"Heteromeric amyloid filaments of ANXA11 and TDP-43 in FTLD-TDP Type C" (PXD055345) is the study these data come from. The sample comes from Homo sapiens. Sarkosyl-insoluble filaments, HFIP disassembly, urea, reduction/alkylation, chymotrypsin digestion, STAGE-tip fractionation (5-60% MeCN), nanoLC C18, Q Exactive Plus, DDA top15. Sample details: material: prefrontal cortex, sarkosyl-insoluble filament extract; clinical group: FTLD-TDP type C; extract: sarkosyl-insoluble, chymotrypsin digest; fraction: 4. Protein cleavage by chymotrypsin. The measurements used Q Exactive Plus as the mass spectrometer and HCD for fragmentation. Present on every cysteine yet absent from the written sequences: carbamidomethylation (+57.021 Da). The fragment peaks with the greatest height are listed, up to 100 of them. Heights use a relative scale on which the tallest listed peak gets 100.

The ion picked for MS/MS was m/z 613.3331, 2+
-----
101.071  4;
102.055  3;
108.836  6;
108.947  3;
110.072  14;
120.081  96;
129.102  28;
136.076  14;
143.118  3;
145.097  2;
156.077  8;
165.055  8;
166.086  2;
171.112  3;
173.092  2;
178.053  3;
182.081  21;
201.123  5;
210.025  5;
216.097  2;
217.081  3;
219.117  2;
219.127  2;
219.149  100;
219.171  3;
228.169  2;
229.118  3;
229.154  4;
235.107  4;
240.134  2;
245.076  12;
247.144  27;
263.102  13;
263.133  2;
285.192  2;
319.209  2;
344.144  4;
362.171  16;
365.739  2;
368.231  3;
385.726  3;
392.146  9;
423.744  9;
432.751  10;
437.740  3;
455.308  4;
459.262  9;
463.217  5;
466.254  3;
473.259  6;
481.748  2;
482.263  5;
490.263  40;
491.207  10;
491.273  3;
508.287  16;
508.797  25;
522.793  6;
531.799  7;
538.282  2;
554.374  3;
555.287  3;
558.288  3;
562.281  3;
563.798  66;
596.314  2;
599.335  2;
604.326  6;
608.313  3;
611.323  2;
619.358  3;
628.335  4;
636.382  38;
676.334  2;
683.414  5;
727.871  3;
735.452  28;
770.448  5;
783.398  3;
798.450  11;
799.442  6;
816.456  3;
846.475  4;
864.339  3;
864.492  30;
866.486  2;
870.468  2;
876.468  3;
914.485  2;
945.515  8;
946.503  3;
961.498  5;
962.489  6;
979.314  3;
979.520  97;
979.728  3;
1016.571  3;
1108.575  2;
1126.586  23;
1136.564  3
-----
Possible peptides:
#1 VFDEVKRGIY	0.99
Mods: none; Precursor error: +1.1 ppm; Share of listed intensity explained: 72%; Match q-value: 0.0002; Protein match: ATP-binding cassette sub-family D member 2 (ABCD2, Q9UBJ2); Protein's organism: Homo sapiens; Neutral mass: 1224.652 Da
Identified fragments: [(219.149, "a2"), (979.520, "y8"), (120.081, "imm(F)"), (563.798, "y9++"), (490.263, "y8++"), (636.382, "y5"), (864.492, "y7"), (735.452, "y6"), (247.144, "b2"), (1126.586, "y9"), (182.081, "y1"), (508.287, "y4"), (362.171, "b3"), (136.076, "imm(Y)"), (263.102, "int. FD"), (245.076, "int. DE"), (432.751, "y7++"), (423.744, "y7-H2O++"), (392.146, "int. FDE"), (522.793, "b9++"), (604.326, "precursor-H2O++"), (962.489, "y8-NH3"), (201.123, "int. EV-CO"), (455.308, "int. KRGI"), (235.107, "int. FD-CO"), (846.475, "y7-H2O"), (344.144, "int. DEV"), (368.231, "y6++"), (466.254, "b8++"), (217.081, "int. DE-CO"), (102.055, "imm(E)"), (171.112, "int. GI"), (229.118, "int. EV"), (143.118, "int. GI-CO"), (437.740, "b7++"), (619.358, "y5-NH3"), (555.287, "y9-NH3++"), (481.748, "y8-NH3++"), (228.169, "int. VK"), (1108.575, "y9-H2O")]